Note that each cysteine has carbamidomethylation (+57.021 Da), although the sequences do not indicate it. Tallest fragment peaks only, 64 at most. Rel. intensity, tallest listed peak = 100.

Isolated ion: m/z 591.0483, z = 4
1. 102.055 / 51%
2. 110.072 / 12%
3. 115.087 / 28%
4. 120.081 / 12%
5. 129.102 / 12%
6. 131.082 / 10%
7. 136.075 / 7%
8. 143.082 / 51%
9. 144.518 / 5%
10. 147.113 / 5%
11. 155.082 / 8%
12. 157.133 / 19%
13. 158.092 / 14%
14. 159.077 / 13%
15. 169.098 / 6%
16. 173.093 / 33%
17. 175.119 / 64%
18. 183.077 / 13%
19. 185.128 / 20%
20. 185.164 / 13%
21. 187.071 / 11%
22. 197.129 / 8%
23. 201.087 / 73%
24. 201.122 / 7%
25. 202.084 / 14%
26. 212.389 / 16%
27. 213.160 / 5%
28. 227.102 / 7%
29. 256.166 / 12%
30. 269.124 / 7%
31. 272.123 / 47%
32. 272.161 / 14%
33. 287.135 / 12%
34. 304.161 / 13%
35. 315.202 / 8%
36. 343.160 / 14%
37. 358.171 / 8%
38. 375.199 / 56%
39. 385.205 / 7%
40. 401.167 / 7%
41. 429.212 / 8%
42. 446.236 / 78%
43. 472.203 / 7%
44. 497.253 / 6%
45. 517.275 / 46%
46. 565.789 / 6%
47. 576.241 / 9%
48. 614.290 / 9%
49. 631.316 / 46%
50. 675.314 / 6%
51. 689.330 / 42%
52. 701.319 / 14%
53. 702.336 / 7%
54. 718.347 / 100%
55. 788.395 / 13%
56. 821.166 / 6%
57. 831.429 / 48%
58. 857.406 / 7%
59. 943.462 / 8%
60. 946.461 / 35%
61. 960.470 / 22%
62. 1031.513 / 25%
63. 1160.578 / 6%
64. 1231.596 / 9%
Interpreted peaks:
102.055  Imm-E
115.087  internal AA-CO
131.082  internal SA-CO
143.082  internal AA
157.133  internal AI-CO
158.092  y1-NH3+
159.077  internal SA
173.093  internal AE-CO
175.119  y1+
183.077  internal AE-H2O
185.128  internal AI
185.164  internal LV-CO
187.071  internal GE
201.087  internal AE
201.122  internal LS
202.084  internal SN
213.160  internal LV
256.166  internal AIA
272.123  internal AAE
272.161  internal SAI
287.135  y2-NH3+
304.161  y2+
343.160  internal AAEA
358.171  y3-NH3+
375.199  y3+
385.205  internal IAAE
401.167  internal AEAE
429.212  y4-NH3+
446.236  y4+
517.275  y5+
565.789  b11++
576.241  b5+
614.290  y6-NH3+
631.316  y6+
689.330  b6+
701.319  y7-NH3+
718.347  y7+
788.395  b7+
831.429  y8+
857.406  b8-H2O+
943.462  y9-NH3+
946.461  b9+
960.470  y9+
1031.513  y10+
1231.596  y12+
Top candidate: M(ox)NKGELVSAIAAEAELSNAAAER
Probability: 99%
Runners-up: nothing close
Modified residues: oxidation on M1
Elemental formula: C97H165N29O37S
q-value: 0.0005
Protein match: DNA-binding protein HU family (hupB3, Q0K1U9)
Residues: 1-23
Taxon: Cupriavidus necator
Stretches of unproven order: M1-E5, S8-A9, I10-A11, A12-E13

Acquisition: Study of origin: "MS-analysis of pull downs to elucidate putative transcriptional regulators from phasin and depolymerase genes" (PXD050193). The sample was sourced from Cupriavidus necator H16. Conditions of this sample: strain: Re2058/pCB113 (derived from H16); material: promoter pull-down eluate from crude protein extract; medium: mineral salts medium with canola oil and urea; treatment: promoter DNA pull-down. Digestion was done with trypsin. Instrument for these spectra: Q Exactive HF. Peaks come from MaxQuant's processed lists, in which most multiply charged fragments are given as 1+.